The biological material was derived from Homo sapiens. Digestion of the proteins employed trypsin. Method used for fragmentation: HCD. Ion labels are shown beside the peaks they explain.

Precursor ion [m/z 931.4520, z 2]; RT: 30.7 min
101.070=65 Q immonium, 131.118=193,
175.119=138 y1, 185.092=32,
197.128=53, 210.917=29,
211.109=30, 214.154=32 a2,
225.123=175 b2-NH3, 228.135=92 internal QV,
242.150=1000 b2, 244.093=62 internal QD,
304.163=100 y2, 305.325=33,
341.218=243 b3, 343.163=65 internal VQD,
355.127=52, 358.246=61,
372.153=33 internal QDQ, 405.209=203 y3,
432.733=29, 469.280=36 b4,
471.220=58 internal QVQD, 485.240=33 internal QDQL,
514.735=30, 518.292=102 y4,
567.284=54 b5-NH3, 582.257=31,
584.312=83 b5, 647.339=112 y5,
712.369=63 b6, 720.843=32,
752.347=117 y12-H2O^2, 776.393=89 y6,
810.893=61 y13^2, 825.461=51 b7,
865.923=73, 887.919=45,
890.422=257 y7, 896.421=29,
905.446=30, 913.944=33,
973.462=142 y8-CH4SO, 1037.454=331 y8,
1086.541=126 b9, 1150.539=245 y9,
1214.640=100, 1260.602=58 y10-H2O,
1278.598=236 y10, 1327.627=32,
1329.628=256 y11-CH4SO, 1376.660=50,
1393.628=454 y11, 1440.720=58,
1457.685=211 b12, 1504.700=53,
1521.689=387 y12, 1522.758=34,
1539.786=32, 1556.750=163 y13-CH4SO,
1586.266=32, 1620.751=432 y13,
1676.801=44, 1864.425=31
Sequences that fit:
* LQVQDQLM(ox)NEELTER (high)
Mass error: +0.4 ppm; Bond coverage: 13 of 14; Source protein: Thyroid peroxidase (TPO, P07202); Taxon: Homo sapiens; Measured neutral mass: 1860.889 Da; Residues whose order the peaks leave open: L1-Q2